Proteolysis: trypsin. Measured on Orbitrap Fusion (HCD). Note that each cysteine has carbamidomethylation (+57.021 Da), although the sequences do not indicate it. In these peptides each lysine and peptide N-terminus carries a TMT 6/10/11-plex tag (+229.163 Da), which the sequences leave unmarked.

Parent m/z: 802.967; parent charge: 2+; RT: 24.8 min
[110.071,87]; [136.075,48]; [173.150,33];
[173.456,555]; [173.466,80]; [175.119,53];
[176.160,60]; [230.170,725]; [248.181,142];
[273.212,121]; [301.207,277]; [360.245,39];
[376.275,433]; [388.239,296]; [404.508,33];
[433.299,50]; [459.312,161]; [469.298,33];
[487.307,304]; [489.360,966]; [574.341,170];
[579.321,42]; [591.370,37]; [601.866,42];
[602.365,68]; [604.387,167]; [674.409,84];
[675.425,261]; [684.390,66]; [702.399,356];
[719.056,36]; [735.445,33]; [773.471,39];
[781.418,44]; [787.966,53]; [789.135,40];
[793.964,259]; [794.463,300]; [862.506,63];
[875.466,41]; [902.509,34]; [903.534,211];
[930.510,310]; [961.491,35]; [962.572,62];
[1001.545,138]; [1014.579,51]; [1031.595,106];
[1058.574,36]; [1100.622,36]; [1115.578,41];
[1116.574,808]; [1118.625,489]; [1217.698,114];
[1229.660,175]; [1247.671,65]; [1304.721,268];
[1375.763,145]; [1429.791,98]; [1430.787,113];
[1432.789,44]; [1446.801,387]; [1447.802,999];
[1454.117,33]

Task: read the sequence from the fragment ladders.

The precursor at m/z 802.967, charge 2+, has a neutral mass of 1603.919 Da.

y ladder, starting at 19.018 for water plus a proton, read from the C-terminus:
y1 376.275: +357.257 = K(+229.16)
y2 489.360: +113.085 = L/I
y3 604.387: +115.027 = D
y4 675.425: +71.038 = A
y6 903.534: +228.109 = tentatively D + L/I, or E + V, or M + P, order unknown
y7 1031.595: +128.061 = Q
y8 1118.625: +87.030 = S
y9 1217.698: +99.073 = V
y10 1304.721: +87.023 = S
How far from the last y ion to MH+? 300.21 = A with the terminal +229.16

The b ions, taken from the N-terminus, build up from a proton (1.007):
b1 301.207: +300.200 = A with the terminal +229.16
b2 388.239: +87.032 = S
b3 487.307: +99.068 = V
b4 574.341: +87.034 = S
b5 702.399: +128.058 = Q
b7 930.510: +228.111 = tentatively D + L/I, or E + V, or M + P, order unknown
b8 1001.545: +71.035 = A
b9 1116.574: +115.029 = D
b10 1229.660: +113.086 = L/I
Subtract the last b ion from the whole peptide (MH+, less water): 357.26 = K(+229.16)

Putting the steps together: ASVSQ<gap 228.111>ADLK. This is not a full sequence. Leu and Ile weigh the same, so both are written L.

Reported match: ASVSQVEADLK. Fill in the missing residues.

The gap of 228.111 is VE, calculated 228.111.
The whole peptide comes to 1603.919 Da, against 1603.919 measured.

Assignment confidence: almost certain
Identified fragments: whole tag 230.170, a1 273.212, b1 301.207, a2 360.245, y1 376.275, b2 388.239, a3 459.312, b3-H2O 469.298, b3 487.307, y2 489.360, b4 574.341, y3 604.387, y4 675.425, b5-H2O 684.390, b5 702.399, precursor-H2O++ 793.964, precursor-H2O++ isotope 794.463, a7 902.509, y6 903.534, b7 930.510, b8 1001.545, y7 1031.595, y8-H2O 1100.622, b9 1116.574, y8 1118.625, y9 1217.698, b10 1229.660, y10 1304.721